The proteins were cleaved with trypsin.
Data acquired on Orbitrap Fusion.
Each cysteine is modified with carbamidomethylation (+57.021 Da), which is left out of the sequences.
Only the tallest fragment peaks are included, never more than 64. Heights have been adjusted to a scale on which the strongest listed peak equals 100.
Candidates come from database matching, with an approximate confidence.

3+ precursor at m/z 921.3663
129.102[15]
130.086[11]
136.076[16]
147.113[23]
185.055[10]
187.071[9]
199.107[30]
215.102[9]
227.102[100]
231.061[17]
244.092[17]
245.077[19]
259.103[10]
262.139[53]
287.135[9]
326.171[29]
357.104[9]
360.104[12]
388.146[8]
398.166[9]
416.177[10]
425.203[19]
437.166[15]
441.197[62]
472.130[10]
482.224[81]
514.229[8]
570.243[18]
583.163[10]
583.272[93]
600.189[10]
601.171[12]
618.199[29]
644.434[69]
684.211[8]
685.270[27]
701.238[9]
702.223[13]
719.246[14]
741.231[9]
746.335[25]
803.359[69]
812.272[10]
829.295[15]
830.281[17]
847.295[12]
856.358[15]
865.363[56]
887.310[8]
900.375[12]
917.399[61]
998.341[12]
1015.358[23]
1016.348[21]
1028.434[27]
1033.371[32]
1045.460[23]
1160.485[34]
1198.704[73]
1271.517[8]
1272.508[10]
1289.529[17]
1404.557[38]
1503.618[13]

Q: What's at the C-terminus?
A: The residue is lysine (K).

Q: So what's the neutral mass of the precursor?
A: Neutral mass = 3 × (m/z − 1.00728) = 2761.077 Da.

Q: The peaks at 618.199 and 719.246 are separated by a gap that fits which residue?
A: Gap 101.047: threonine (T), residue mass 101.048.

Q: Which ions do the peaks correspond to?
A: 147.113 = y1 +K | 262.139 = y2 +D | 425.203 = y3 +Y | 482.224 = y4 +G | 583.272 = y5 +T | 746.335 = y6 +Y | 803.359 = y7 +G | 917.399 = y8 +N | 1045.460 = y9 +Q | 1160.485 = y10 +D | 1289.529 = y11 +E | 1404.557 = y12 +D | 1503.618 = y13 +V | 865.363 = y15 2+ +PE | 231.061 = b2 +DD | 618.199 = b6 | 719.246 = b7 +T | 1033.371 = b11 | 129.102 = y1-H2O | 130.086 = y1-NH3 | 900.375 = y8-NH3 | 1028.434 = y9-NH3 | 514.229 = y9-H2O 2+ | 1271.517 = y11-H2O | 1272.508 = y11-NH3 | 856.358 = y15-H2O 2+ | 357.104 = b4-H2O | 472.130 = b5-NH3 | 600.189 = b6-H2O | 601.171 = b6-NH3 | 701.238 = b7-H2O | 702.223 = b7-NH3 | 829.295 = b9-H2O | 830.281 = b9-NH3 | 1015.358 = b11-H2O | 1016.348 = b11-NH3 | 187.071 = int. GE | 199.107 = int. EP-CO | 215.102 = int. VD | 227.102 = int. EP | 244.092 = int. NE | 245.077 = int. DE | 259.103 = int. SGN | 287.135 = int. TGAG | 326.171 = int. PEV | 360.104 = int. DED | 388.146 = int. SGNE | 437.166 = int. TGYD | 441.197 = int. PEVD | 570.243 = int. PEVDE | 685.270 = int. PEVDED | 136.076 = immonium Y

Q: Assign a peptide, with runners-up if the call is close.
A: DDSGNETGAGEPEVDEDQNGYTGYDK (0.99)

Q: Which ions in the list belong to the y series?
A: y1, y2, y3, y4, y5, y6, y7, y8, y9, y10, y11, y12, y13 and y15.

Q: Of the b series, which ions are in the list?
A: b2, b6, b7 and b11.

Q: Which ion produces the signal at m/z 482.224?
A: The m/z 482.224 peak is y4, meaning the last 4 residues (GYDK), charge 1+.

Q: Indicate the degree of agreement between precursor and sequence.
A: Expected m/z 921.3655; deviation +0.9 ppm.